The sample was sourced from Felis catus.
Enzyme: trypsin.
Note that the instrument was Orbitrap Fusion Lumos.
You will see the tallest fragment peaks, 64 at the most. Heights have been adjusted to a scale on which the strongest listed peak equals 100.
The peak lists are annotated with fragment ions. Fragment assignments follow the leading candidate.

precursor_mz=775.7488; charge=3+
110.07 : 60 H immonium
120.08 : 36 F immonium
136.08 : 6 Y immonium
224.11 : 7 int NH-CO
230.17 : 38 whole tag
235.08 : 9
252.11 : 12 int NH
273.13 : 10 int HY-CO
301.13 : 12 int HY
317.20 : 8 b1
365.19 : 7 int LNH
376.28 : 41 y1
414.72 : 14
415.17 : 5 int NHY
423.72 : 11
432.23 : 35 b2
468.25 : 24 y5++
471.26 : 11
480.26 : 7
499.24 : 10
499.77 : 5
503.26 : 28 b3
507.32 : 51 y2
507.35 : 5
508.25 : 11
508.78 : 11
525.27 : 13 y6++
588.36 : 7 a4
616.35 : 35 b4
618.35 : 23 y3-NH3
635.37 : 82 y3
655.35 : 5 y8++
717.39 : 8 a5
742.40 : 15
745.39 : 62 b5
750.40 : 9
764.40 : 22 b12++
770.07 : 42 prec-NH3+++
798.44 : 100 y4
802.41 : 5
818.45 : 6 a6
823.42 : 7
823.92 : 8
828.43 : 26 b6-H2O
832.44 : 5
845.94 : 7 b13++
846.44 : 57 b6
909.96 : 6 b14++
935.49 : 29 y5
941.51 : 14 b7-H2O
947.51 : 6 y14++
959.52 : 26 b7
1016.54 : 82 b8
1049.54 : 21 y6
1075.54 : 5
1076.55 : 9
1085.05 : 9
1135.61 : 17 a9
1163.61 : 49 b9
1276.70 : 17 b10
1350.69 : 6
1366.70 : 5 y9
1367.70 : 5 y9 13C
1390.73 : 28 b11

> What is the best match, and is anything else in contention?
(+229.16)-SDALETLGFLNHYQMK(+229.16) 0.99

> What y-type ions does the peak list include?
y1, y2, y3, y4, y5, y6, y8, y9 and y14.

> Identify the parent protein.
RRM domain-containing protein (HNRNPL, A0ABI8AAC1), residues 589 to 604.

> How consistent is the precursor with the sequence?
The error is +0.2 ppm relative to the theoretical m/z of 775.7486.